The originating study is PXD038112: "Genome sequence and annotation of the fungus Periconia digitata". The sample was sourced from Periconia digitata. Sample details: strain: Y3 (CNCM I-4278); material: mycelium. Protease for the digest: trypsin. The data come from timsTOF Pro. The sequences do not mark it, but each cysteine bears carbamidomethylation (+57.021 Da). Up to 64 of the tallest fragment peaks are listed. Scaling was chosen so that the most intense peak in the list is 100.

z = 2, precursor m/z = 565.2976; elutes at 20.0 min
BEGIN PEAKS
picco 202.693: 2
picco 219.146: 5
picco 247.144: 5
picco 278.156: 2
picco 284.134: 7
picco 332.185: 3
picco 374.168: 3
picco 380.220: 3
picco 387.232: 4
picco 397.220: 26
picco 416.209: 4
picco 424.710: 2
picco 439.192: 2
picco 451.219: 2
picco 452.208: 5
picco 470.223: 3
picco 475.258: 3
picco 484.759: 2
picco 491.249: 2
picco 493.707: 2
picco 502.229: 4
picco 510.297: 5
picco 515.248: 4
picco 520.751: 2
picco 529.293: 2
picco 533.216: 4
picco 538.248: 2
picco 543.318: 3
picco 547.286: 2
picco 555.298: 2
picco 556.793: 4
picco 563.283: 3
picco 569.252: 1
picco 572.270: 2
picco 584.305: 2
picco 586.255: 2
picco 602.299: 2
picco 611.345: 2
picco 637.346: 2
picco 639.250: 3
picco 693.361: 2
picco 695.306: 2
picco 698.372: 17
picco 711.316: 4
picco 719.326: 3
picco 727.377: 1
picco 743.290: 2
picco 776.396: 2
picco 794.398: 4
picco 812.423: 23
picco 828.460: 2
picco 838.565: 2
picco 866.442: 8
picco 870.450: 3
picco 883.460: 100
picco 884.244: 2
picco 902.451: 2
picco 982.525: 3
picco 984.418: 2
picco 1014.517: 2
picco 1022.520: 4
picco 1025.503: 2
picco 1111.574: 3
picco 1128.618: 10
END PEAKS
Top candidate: FVANSTIIQH
Reliability: secure
Monoisotopic mass: 1128.5928 Da
Error: -10.7 ppm
Explained intensity: 65%
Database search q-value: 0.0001
Protein: Dynein light chain (PDIGIT_LOCUS11806, A0A9W4XNR5)
Protein's organism: Periconia digitata
Cleavage: one end was not made by the enzyme
Order not fixed by the main ion series: Q9-H10
Fragment matches:
BEGIN PEAKS
picco 202.693: 2 none
picco 219.146: 5 a2+
picco 247.144: 5 b2+
picco 278.156: 2 none
picco 284.134: 7 y2+
picco 332.185: 3 none
picco 374.168: 3 int. ANST
picco 380.220: 3 none
picco 387.232: 4 none
picco 397.220: 26 y3+
picco 416.209: 4 int. NSTI
picco 424.710: 2 none
picco 439.192: 2 none
picco 451.219: 2 none
picco 452.208: 5 none
picco 470.223: 3 none
picco 475.258: 3 none
picco 484.759: 2 none
picco 491.249: 2 none
picco 493.707: 2 none
picco 502.229: 4 b5-NH3+
picco 510.297: 5 y4+
picco 515.248: 4 none
picco 520.751: 2 none
picco 529.293: 2 none
picco 533.216: 4 none
picco 538.248: 2 none
picco 543.318: 3 none
picco 547.286: 2 none
picco 555.298: 2 none
picco 556.793: 4 precursor-NH3++
picco 563.283: 3 none
picco 569.252: 1 none
picco 572.270: 2 none
picco 584.305: 2 none
picco 586.255: 2 none
picco 602.299: 2 b6-H2O+
picco 611.345: 2 y5+
picco 637.346: 2 none
picco 639.250: 3 none
picco 693.361: 2 none
picco 695.306: 2 none
picco 698.372: 17 y6+
picco 711.316: 4 none
picco 719.326: 3 none
picco 727.377: 1 none
picco 743.290: 2 none
picco 776.396: 2 none
picco 794.398: 4 none
picco 812.423: 23 y7+
picco 828.460: 2 b8-H2O+
picco 838.565: 2 none
picco 866.442: 8 y8-NH3+
picco 870.450: 3 none
picco 883.460: 100 y8+
picco 884.244: 2 none
picco 902.451: 2 none
picco 982.525: 3 y9+
picco 984.418: 2 none
picco 1014.517: 2 none
picco 1022.520: 4 none
picco 1025.503: 2 none
picco 1111.574: 3 none
picco 1128.618: 10 none
END PEAKS